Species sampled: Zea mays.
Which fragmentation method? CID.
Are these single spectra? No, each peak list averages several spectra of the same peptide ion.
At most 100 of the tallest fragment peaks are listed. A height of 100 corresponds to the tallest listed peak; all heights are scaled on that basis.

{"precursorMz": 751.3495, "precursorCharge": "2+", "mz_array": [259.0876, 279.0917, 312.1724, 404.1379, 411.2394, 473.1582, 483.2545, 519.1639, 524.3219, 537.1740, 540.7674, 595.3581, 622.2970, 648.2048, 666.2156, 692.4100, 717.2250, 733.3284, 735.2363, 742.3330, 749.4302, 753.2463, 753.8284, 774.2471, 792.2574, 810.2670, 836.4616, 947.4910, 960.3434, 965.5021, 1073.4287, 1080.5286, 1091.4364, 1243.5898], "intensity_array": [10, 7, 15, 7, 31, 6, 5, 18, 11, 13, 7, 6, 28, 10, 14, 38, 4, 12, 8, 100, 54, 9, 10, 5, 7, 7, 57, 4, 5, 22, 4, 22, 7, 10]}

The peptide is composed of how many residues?
Its length is 13 residues.

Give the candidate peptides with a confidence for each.
#1 EEYDESGPAIVHR, probability 99%

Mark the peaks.
312.1724 (y2), 411.2394 (y3), 524.3219 (y4), 595.3581 (y5), 692.4100 (y6), 749.4302 (y7), 836.4616 (y8), 965.5021 (y9), 483.2545 (y9++), 1080.5286 (y10), 540.7674 (y10++), 1243.5898 (y11), 622.2970 (y11++), 259.0876 (b2), 537.1740 (b4), 666.2156 (b5), 753.2463 (b6), 810.2670 (b7), 1091.4364 (b10), 947.4910 (y9-H2O), 404.1379 (b3-H2O), 519.1639 (b4-H2O), 648.2048 (b5-H2O), 735.2363 (b6-H2O), 792.2574 (b7-H2O), 960.3434 (b9-H2O), 1073.4287 (b10-H2O), 742.3330 (parent-H2O++), 279.0917 (int YD)

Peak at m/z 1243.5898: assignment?
The peak at m/z 1243.5898 belongs to y11, i.e. the last 11 residues (YDESGPAIVHR), charge 1+.